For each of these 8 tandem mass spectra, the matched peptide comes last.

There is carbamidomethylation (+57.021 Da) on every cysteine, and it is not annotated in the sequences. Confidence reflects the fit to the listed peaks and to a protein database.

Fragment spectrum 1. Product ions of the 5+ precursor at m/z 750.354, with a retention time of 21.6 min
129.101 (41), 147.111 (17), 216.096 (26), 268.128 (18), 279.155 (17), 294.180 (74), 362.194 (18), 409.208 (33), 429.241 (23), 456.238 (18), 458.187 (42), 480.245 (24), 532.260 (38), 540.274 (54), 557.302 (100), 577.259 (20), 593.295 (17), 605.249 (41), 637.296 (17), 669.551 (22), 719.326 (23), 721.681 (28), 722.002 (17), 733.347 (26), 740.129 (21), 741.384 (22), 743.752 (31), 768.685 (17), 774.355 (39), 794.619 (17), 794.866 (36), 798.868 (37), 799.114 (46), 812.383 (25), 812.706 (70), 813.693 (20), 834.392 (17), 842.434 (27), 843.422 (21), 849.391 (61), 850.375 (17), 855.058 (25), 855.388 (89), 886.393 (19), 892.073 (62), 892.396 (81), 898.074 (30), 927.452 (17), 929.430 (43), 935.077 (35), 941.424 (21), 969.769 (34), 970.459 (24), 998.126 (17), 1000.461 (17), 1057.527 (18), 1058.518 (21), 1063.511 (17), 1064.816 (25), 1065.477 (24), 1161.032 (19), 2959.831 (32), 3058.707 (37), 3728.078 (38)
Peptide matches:
* KSNVQPSTSQQQDSAYTKEEM(ox)TTVHNTYSVNTK, probability 90%
Taxon: Caenorhabditis elegans
Ion assignments: 129.101 y1-18 | 147.111 y1 | 279.155 b5^2 | 362.194 b7-18^2 | 429.241 b4 | 456.238 b9-18^2 | 532.260 y9^2 | 540.274 b5-17 | 557.302 b5 | 593.295 b11^2 | 741.384 b7 | 842.434 b8 | 855.058 y22^3 | 941.424 b25^3 | 1057.527 b10 | 1063.511 y9

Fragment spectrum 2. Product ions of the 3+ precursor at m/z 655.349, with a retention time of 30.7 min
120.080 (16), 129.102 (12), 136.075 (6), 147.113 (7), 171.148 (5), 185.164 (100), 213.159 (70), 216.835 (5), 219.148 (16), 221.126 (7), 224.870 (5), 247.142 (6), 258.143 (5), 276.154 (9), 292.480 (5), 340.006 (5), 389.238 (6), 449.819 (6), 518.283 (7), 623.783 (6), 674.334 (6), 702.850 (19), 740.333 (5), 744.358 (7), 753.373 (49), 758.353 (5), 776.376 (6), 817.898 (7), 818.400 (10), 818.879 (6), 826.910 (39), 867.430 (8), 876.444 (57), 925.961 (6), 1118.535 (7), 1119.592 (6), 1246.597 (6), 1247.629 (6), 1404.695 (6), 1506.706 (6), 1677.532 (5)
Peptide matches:
* LVVFTGTQSQKQEELEK, probability 99%
Taxon: Caenorhabditis elegans
Ion assignments: 120.080 Imm-F | 129.102 y1-18 | 147.113 y1 | 185.164 a2 | 213.159 b2 | 219.148 int. VF-28 | 247.142 int. VF | 258.143 y2-18 | 276.154 y2 | 389.238 y3 | 518.283 y4 | 674.334 y11^2 | 702.850 y12^2 | 744.358 y13-18^2 | 753.373 y13^2 | 758.353 y6-17 | 817.898 y14-18^2 | 818.400 y14-17^2 | 826.910 y14^2 | 867.430 y15-18^2 | 876.444 y15^2 | 925.961 y16^2 | 1404.695 y12

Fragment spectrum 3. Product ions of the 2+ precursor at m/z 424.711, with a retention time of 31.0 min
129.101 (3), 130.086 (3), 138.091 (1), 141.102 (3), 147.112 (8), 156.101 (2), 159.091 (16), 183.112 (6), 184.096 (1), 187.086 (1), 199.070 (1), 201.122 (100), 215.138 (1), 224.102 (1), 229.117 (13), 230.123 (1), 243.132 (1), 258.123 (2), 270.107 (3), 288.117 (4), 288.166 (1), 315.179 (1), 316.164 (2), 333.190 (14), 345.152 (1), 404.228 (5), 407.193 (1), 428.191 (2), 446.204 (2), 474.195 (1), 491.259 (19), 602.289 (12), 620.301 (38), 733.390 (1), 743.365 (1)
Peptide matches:
* DLESAWK, probability 99%
Taxon: Caenorhabditis elegans
Ion assignments: 129.101 y1-18 | 130.086 y1-17 | 147.112 y1 | 159.091 Imm-W | 201.122 a2 | 215.138 int. LE-28 | 229.117 b2 | 243.132 int. LE | 258.123 int. AW | 270.107 int. ESA-18 | 288.117 int. ESA | 315.179 y2-18 | 316.164 y2-17 | 333.190 y2 | 345.152 int. SAW | 404.228 y3 | 474.195 int. ESAW | 491.259 y4 | 602.289 y5-18 | 620.301 y5 | 733.390 y6

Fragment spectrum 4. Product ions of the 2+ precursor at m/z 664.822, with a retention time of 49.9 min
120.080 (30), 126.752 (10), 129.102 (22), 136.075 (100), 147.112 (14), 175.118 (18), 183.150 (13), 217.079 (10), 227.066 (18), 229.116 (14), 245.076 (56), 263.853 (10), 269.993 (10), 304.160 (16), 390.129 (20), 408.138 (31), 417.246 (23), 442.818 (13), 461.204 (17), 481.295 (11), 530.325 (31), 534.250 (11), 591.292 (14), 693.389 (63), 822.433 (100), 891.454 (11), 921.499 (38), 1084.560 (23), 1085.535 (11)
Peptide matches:
* EDYVEYLIER, probability 99%
Taxon: Caenorhabditis elegans
Ion assignments: 136.075 Imm-Y | 175.118 y1 | 217.079 a2 | 227.066 b2-18 | 229.116 int. VE | 245.076 b2 | 304.160 y2 | 390.129 b3-18 | 408.138 b3 | 417.246 y3 | 530.325 y4 | 591.292 y9-18^2 | 693.389 y5 | 822.433 y6 | 921.499 y7 | 1084.560 y8

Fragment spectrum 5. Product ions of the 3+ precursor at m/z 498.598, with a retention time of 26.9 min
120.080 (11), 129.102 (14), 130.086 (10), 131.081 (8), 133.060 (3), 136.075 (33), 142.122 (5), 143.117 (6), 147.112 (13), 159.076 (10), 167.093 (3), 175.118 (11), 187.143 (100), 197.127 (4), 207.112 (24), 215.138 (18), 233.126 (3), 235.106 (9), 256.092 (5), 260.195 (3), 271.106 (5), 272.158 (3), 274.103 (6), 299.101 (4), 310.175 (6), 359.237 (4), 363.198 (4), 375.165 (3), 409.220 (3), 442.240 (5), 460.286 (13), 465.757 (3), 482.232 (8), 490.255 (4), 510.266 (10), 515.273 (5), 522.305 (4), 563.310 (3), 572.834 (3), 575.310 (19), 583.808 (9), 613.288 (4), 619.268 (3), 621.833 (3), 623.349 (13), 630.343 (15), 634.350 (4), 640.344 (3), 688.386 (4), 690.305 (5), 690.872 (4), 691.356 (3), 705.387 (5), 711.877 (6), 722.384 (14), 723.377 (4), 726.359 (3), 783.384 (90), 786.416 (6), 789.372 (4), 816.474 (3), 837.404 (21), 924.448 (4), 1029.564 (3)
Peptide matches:
* AYDTLNKEEVAIK, probability 99%
Taxon: Caenorhabditis elegans
Ion assignments: 129.102 y1-18 | 130.086 y1-17 | 136.075 Imm-Y | 147.112 y1 | 207.112 a2 | 235.106 b2 | 260.195 y2 | 465.757 y8^2 | 522.305 y9^2 | 572.834 y10^2 | 621.833 y11-17^2 | 630.343 y11^2 | 688.386 y6 | 711.877 y12^2 | 789.372 b7-17 | 816.474 y7

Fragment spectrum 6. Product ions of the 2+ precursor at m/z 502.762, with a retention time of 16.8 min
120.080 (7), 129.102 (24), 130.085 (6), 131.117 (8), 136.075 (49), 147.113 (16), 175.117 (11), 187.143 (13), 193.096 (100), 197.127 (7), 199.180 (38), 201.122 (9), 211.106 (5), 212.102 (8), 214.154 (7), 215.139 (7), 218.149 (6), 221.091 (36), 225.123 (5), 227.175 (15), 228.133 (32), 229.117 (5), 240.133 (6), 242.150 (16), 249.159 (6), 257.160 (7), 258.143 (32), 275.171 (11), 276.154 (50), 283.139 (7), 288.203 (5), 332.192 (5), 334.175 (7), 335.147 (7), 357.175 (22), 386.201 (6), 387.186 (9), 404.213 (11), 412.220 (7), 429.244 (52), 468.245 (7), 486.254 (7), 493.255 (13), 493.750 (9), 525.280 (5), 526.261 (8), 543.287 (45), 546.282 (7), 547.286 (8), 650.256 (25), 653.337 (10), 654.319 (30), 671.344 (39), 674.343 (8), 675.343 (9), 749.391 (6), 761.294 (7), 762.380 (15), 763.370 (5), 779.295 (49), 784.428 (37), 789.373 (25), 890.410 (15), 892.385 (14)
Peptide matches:
* GYLQNPNAK, probability 99%
Taxon: Caenorhabditis elegans
Ion assignments: 129.102 y1-18 | 130.085 y1-17 | 136.075 Imm-Y | 147.113 y1 | 193.096 a2 | 201.122 y2-17 | 212.102 int. NP | 214.154 int. LQ-28 | 218.149 y2 | 221.091 b2 | 242.150 int. LQ | 283.139 int. PNA | 332.192 y3 | 334.175 b3 | 412.220 y4-17 | 429.244 y4 | 493.750 prec-18^2 | 526.261 y5-17 | 543.287 y5 | 654.319 y6-17 | 671.344 y6 | 784.428 y7

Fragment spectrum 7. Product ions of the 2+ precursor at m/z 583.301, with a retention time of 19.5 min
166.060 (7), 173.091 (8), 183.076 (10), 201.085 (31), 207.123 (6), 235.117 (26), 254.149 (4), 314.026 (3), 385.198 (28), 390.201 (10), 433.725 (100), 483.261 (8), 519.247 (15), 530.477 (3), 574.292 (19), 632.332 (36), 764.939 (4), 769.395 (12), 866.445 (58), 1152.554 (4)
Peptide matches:
* EAVPHLEASGR, probability 99%
Taxon: Caenorhabditis elegans
Ion assignments: 173.091 a2 | 183.076 b2-18 | 201.085 b2 | 207.123 int. PH-28 | 235.117 int. PH | 385.198 y7^2 | 390.201 y4 | 433.725 y8^2 | 483.261 y9^2 | 519.247 y5 | 574.292 prec-18^2 | 632.332 y6 | 769.395 y7 | 866.445 y8

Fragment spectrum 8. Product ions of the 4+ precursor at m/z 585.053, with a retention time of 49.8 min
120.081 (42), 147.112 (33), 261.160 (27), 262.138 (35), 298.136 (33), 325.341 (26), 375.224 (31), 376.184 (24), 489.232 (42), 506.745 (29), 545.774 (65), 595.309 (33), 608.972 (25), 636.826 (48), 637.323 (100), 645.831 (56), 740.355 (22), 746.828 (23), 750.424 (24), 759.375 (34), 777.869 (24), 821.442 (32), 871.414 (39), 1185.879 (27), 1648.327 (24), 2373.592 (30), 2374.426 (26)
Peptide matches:
* FIHAENQHLVTPEALDFLDK, probability 99%
Taxon: Caenorhabditis elegans
Ion assignments: 120.081 Imm-F | 147.112 y1 | 261.160 b2 | 262.138 y2 | 375.224 y3 | 376.184 int. LDF | 489.232 b8^2 | 545.774 b9^2 | 595.309 b10^2 | 636.826 b11-18^2 | 637.323 y5 | 645.831 b11^2 | 821.442 y7

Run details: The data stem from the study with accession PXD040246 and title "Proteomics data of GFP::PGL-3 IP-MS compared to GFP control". The sample comes from Caenorhabditis elegans. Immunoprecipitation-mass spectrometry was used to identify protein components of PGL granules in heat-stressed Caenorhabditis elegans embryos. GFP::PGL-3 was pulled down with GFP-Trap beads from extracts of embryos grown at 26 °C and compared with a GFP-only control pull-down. Enzymatic digestion was performed using trypsin. The instrument was Orbitrap Exploris 480, and the fragmentation method was HCD.